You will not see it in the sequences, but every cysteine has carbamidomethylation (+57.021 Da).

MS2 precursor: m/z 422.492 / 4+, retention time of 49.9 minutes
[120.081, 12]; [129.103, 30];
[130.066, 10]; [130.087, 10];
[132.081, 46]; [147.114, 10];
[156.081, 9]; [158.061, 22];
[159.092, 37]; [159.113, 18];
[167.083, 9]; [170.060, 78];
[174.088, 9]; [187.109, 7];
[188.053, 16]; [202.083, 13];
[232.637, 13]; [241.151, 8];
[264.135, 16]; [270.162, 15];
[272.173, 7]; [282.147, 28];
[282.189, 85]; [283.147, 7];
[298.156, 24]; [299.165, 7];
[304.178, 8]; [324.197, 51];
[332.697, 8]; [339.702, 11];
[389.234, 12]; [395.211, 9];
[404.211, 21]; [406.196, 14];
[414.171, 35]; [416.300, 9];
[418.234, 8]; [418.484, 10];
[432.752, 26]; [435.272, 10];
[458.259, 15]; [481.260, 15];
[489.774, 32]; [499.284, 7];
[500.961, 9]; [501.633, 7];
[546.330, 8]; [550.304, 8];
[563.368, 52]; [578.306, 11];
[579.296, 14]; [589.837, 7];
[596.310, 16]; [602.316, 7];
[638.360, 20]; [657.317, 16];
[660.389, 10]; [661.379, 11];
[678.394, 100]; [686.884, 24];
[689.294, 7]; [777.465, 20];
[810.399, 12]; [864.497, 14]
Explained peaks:
| m/z | ion |
|---|---|
| 147.114 | y1 +K |
| 416.300 | y3 +RL |
| 563.368 | y4 +F |
| 282.189 | y4(2+) |
| 678.394 | y5 +D |
| 339.702 | y5(2+) |
| 777.465 | y6 +V |
| 389.234 | y6(2+) |
| 864.497 | y7 +S |
| 432.752 | y7(2+) |
| 489.774 | y8(2+) +N |
| 589.837 | y10(2+) +SL |
| 638.360 | y11(2+) +P |
| 686.884 | y12(2+) +P |
| 458.259 | y12(3+) |
| 500.961 | y13(3+) +K |
| 129.103 | y1-H2O |
| 130.087 | y1-NH3 |
| 660.389 | y5-H2O |
| 481.260 | y8-NH3(2+) |
| 298.156 | b2-NH3 |
| 395.211 | b3-NH3 |
| 578.306 | b5-H2O |
| 579.296 | b5-NH3 |
| 418.234 | parent-NH3(4+) |
| 159.113 | int(SV-CO) |
| 174.088 | int(NS-CO) |
| 187.109 | int(SV) |
| 202.083 | int(NS) |
| 264.135 | int(PPS-H2O) |
| 282.147 | int(PPS) |
| 304.178 | int(FR) |
| 596.310 | int(PPSLNS) |
| 120.081 | F immonium |
| 159.092 | W immonium |
| 418.484 | parent-NH3(4+)+i |
Likeliest peptide: WKPPSLNSVDFRLK
Conf.: 0.99
Modified residues: none
Molecular formula: C79H123N21O20
Calculated monoisotopic mass: 1685.9253 Da
Share of listed intensity explained: 61%
Cleavages seen: 11 of 13
Source protein: mRNA-capping enzyme (RNGTT, O60942)
Residues: 459-472
Measured neutral mass: 1685.939 Da
Residues the ladder does not order: S5-L6, R12-L13

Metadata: Origin (species): Homo sapiens. Proteolysis: trypsin. Fragmentation: HCD.